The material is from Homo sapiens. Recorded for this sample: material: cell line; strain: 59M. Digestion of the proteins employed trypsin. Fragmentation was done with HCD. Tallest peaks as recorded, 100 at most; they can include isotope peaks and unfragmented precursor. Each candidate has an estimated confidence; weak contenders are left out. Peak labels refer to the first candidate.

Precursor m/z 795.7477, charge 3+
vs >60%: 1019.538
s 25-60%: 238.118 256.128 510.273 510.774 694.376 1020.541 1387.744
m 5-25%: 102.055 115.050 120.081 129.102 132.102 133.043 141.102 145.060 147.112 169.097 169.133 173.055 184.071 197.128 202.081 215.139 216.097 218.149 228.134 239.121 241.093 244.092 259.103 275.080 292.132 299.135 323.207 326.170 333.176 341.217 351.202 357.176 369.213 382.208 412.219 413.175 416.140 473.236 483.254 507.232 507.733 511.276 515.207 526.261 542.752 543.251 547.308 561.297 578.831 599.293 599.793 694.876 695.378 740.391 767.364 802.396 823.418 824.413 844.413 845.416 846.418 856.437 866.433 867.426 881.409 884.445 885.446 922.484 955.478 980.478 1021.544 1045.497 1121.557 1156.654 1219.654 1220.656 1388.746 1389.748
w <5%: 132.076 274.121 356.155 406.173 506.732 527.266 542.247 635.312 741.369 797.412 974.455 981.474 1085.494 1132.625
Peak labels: [(147.112, "y1 +K"), (218.149, "y2 +A"), (333.176, "y3 +D"), (547.308, "y5 +TI"), (694.376, "y6 +F"), (823.418, "y7 +E"), (922.484, "y8 +V"), (1019.538, "y9 +P"), (510.273, "y9^2"), (1132.625, "y10 +L"), (1219.654, "y11 +S"), (1387.744, "y13 +PA"), (115.050, "b1 +[Carbamyl]-A"), (202.081, "b2 +S"), (259.103, "b3 +G"), (356.155, "b4 +P"), (413.175, "b5 +G"), (526.261, "b6 +L"), (129.102, "y1-H2O"), (184.071, "b2-H2O"), (241.093, "b3-H2O"), (881.409, "b10-H2O"), (980.478, "b11-H2O"), (141.102, "int. PA-CO"), (145.060, "int. SG"), (169.097, "int. PA"), (169.133, "int. VP-CO"), (197.128, "int. VP"), (215.139, "int. TI"), (216.097, "int. NT"), (228.134, "int. LN"), (238.118, "int. PAS-H2O"), (256.128, "int. PAS"), (299.135, "int. SGPG"), (326.170, "int. PVE"), (369.213, "int. PASL"), (382.208, "int. PGLN"), (473.236, "int. PVEF"), (483.254, "int. PGLNT"), (102.055, "imm. E"), (120.081, "imm. F"), (239.121, "int. PAS-H2O M+1"), (510.774, "y9^2 M+1"), (511.276, "y9^2 M+2"), (527.266, "b6 M+1"), (695.378, "y6 M+1"), (981.474, "b11-H2O M+1"), (1020.541, "y9 M+1"), (1021.544, "y9 M+2"), (1220.656, "y11 M+1"), (1388.746, "y13 M+1"), (1389.748, "y13 M+2")]
Putative peptide: [Carbamyl]-ASGPGLNTTGVPASLPVEFTIDAK 99%
Theoretical neutral mass: 2384.2224 Da
Intensity explained: 67%
Species: Homo sapiens
Precursor neutral mass: 2384.221 Da
Order not fixed by the main ion series: N7-V11, P12-A13, T20-I21